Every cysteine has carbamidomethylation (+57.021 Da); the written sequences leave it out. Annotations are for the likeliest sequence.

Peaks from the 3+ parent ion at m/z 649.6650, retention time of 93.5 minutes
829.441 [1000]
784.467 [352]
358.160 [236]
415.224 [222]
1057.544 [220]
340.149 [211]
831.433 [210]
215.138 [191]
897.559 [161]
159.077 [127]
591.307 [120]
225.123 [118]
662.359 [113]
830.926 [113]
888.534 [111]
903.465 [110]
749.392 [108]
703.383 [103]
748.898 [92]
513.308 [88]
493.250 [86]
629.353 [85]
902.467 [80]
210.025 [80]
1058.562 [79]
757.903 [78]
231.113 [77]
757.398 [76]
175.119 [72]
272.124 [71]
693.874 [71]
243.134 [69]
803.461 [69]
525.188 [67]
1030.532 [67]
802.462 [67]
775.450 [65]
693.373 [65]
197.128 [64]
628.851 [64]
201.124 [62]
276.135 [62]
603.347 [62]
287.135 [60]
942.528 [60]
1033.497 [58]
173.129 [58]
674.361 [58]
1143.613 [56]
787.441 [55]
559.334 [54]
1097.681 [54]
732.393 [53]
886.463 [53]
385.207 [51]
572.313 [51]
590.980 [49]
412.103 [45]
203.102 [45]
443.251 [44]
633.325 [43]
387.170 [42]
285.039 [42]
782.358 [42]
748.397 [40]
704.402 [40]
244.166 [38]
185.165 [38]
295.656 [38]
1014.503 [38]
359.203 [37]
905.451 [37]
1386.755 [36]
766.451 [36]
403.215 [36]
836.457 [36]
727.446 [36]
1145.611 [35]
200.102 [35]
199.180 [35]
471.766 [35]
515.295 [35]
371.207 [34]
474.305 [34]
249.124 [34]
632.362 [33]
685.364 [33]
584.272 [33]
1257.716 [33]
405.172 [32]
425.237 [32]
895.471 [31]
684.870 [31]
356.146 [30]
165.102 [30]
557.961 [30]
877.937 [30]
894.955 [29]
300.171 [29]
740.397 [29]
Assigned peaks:
m/z 159.077: b2
m/z 175.119: y1
m/z 287.135: b3
m/z 559.334: y4
m/z 572.313: y9 2+
m/z 628.851: y10 2+
m/z 629.353: y10 2+ iso1
m/z 674.361: y5
m/z 684.870: y11-NH3 2+
m/z 693.373: y11 2+
m/z 693.874: y11 2+ iso1
m/z 748.397: y12-H2O 2+
m/z 748.898: y12-NH3 2+
m/z 757.398: y12 2+
m/z 757.903: y12 2+ iso1
m/z 787.441: y6
m/z 830.926: y13 2+
m/z 831.433: y13 2+ iso1
m/z 877.937: b15-H2O 2+
m/z 886.463: y14-NH3 2+
m/z 894.955: y14 2+
m/z 902.467: y7
m/z 1030.532: y8
m/z 1143.613: y9
Ranking: {"SAQFQELLQDLDKQQR": "high"}
Elemental formula: C83H135N25O29; Calculated monoisotopic mass: 1945.9858 Da; Intensity explained: 22%; Backbone bonds with an ion: 12 of 15; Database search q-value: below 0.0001; Neutral mass: 1945.973 Da; Order not fixed by the main ion series: S1-A2, K13-Q15
Looks chimeric with: ELDLPEELVSR [z=2] - b2 243.134, b3 358.160, y4 474.305, y5 603.347, y6 732.393, y7 829.441, y8 942.528

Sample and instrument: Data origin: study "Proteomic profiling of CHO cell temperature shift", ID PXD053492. Derived from Cricetulus griseus. Recorded for this sample: strain: CHO-K1 (monoclonal antibody producing); material: cells; medium: SFM-II; treatment: 37 °C (no shift). Protein digestion was performed with trypsin. The instrument was Orbitrap Eclipse, and the fragmentation method was HCD.